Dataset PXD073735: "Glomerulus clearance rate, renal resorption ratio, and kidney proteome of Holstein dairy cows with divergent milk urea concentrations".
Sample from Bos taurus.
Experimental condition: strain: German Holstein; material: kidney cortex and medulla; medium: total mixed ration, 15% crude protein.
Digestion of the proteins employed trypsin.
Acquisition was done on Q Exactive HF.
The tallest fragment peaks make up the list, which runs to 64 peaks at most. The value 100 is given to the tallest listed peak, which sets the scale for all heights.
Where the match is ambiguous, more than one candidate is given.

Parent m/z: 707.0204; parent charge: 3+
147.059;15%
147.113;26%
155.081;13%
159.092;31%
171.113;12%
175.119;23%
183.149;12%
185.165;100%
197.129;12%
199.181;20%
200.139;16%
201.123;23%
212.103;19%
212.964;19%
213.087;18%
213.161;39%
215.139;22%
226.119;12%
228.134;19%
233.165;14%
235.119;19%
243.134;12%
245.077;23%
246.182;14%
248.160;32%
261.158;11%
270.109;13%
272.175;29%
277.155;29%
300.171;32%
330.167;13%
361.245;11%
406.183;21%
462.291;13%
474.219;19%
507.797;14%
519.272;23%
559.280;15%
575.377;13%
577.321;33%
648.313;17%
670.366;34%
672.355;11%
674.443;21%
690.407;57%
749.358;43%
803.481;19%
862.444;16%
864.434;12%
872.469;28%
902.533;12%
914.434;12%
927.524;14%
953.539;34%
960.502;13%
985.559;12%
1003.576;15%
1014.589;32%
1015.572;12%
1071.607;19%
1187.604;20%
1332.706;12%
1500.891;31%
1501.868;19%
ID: IWC[Propionamide]FGPDGTGPNILTDITK [99%]
Modified residues: propionamide on C3
Calculated monoisotopic mass: 2118.0456 Da
Precursor error: -2.9 ppm
Backbone bonds with an ion: 10 of 18
From protein: Elongation factor 2 (EEF2, Q3SYU2)
Neutral mass: 2118.039 Da
Residues whose order the peaks leave open: I1-W2, F4-T9, P11-N12, T15-D16
Marked peaks: 690.407 = y6, 577.321 = y5, 248.160 = y2, 1014.589 = y9, 300.171 = b2, 159.092 = W immonium, 272.175 = a2, 147.113 = y1, 1071.607 = y10, 474.219 = b3, 803.481 = y7, 507.797 = y9(2+), 330.167 = int. LTD, 270.109 = int. GPD, 361.245 = y3